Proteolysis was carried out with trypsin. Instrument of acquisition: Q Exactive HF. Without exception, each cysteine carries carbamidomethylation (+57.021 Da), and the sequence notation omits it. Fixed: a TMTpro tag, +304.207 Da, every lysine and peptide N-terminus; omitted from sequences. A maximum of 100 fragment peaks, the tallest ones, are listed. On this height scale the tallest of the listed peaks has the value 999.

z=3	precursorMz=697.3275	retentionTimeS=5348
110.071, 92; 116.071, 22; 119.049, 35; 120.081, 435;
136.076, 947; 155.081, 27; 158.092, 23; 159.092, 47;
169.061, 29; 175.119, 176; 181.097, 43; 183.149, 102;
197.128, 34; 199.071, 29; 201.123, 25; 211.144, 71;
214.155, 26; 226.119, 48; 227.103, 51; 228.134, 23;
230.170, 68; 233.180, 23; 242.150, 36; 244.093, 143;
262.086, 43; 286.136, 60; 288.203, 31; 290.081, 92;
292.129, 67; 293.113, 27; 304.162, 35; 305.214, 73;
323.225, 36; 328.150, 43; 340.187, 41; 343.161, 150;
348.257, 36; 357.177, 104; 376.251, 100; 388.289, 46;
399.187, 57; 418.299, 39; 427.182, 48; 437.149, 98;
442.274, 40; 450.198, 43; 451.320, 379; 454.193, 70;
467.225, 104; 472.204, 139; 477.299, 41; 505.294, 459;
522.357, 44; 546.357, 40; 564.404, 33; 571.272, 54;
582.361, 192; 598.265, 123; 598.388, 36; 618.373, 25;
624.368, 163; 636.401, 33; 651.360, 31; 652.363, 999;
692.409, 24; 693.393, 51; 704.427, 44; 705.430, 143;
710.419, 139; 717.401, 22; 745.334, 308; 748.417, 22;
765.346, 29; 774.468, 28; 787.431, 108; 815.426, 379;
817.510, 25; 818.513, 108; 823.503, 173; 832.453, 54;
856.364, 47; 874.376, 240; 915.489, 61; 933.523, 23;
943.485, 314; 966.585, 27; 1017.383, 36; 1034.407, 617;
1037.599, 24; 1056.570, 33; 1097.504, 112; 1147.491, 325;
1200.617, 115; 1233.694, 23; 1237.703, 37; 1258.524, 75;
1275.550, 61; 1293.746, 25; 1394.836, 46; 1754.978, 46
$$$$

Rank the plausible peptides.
{"AEFYQICEFMYER": "very strong, 99%"}

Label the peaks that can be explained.
imm. F: 120.08
imm. Y: 136.08
y1-NH3: 158.09
y1: 175.12
internal QI-CO: 214.16
internal QI: 242.15
internal CE-CO: 262.09
internal CE: 290.08
internal YQ: 292.13
internal YE: 293.11
y2: 304.16
intact tag: 305.21
a1: 348.26
b1: 376.25
internal CEF: 437.15
y3-NH3: 450.20
y3: 467.23
a2: 477.30
b2: 505.29
y4: 598.27
a3: 624.37
b3: 652.36
y5: 745.33
a4: 787.43
b4: 815.43
y6-H2O: 856.36
y6: 874.38
a5: 915.49
b5: 943.49
y7-NH3: 1017.38
y7: 1034.41
b6: 1056.57
y8: 1147.49
y9-NH3: 1258.52
y9: 1275.55

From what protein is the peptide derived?
VPS8 subunit of CORVET complex (Vps8, A0A8I5XWN5), residues 901 to 913; number of other genes with the same peptide: 1.

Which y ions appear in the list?
y1, y2, y3, y4, y5, y6, y7, y8 and y9.

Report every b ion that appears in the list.
b1, b2, b3, b4, b5 and b6.